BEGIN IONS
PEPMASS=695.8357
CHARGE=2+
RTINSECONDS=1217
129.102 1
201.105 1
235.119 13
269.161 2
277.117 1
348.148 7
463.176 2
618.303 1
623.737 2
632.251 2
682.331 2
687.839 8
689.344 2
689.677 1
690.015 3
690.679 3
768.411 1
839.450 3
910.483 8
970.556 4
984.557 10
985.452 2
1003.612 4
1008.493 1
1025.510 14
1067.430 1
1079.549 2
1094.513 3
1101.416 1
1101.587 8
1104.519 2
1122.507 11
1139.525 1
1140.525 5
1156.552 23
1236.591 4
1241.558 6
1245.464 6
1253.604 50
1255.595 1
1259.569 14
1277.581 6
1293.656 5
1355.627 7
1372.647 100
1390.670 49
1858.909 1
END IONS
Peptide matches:
1. HPMDAAQRSQHI (99%)
PTMs: none
Elemental formula: C57H91N21O18S
Calculated mass: 1389.6572 Da
Precursor mass error: -0.2 ppm
Share of listed intensity explained: 52%
Neutral mass: 1389.657 Da
Residues the ladder does not order: Q7-Q10
Peak annotations:
1253.604  y11
1390.670  prec
1156.552  y10
1259.569  b11
1025.510  y9
235.119  b2
1122.507  b10
910.483  y8
348.148  b3-18
1241.558  b11-18
1094.513  a10
839.450  y7
269.161  y2
463.176  b4-18
1139.525  y10-17
768.411  y6
618.303  y11-18(2+)
1008.493  y9-17

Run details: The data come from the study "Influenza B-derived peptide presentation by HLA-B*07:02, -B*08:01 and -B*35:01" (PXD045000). Species of origin: Homo sapiens. Recorded for this sample: strain: C1R.B*07:02; material: B-lymphoblastoid cells; genotype: transfected with HLA-B*07:02; treatment: uninfected; extract: HLA class I peptides immunopurified with W6/32 antibody; fraction: pool 7. No protease step here; the peptides were measured undigested. MS/MS acquired on Q Exactive.